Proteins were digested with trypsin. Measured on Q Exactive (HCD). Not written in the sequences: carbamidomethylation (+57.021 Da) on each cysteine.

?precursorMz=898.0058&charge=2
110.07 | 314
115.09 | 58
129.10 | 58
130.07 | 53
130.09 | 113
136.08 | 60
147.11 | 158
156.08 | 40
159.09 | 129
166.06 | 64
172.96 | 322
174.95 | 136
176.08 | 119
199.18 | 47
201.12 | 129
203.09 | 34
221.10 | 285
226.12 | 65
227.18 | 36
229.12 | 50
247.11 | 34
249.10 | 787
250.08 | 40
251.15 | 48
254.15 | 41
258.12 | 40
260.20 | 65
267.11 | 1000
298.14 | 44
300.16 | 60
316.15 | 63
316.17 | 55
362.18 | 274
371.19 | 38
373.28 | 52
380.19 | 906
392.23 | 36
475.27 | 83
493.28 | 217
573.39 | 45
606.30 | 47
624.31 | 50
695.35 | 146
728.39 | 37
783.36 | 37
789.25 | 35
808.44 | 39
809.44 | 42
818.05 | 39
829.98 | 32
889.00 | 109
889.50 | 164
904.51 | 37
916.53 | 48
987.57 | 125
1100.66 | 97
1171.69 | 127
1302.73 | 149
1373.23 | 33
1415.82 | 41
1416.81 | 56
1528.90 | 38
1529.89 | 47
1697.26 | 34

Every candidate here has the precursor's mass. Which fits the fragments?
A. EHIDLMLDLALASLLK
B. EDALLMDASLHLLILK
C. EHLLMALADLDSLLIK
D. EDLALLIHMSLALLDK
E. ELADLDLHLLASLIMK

Answer: C, EHLLMALADLDSLLIK. The number of matched b and y ions is 7 for A, 3 for B, 17 for C, 1 for D and 1 for E.

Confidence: 99%
Identified fragments: 267.11 is b2; 380.19 is b3; 249.10 is b2-H2O; 110.07 is imm. H; 362.18 is b3-H2O; 493.28 is b4; 889.50 is parent-NH3^2; 147.11 is y1; 1302.73 is y12; 695.35 is b6; 201.12 is int SL; 1171.69 is y11; 987.57 is y9; 130.09 is y1-NH3; 889.00 is parent-H2O^2; 1100.66 is y10; 475.27 is b4-H2O; 260.20 is y2; 316.15 is int LDS; 300.16 is int LAD; 129.10 is y1-H2O; 1416.81 is y13 M+1; 316.17 is int LMA; 373.28 is y3; 229.12 is int DL; 624.31 is b5; 251.15 is int HL; 916.53 is y8; 606.30 is b5-H2O; 199.18 is int LL-CO; 573.39 is y5; 298.14 is int LDS-H2O; 1415.82 is y13; 808.44 is b7; 1528.90 is y14; 371.19 is int ALAD; 227.18 is int LL; 203.09 is int MA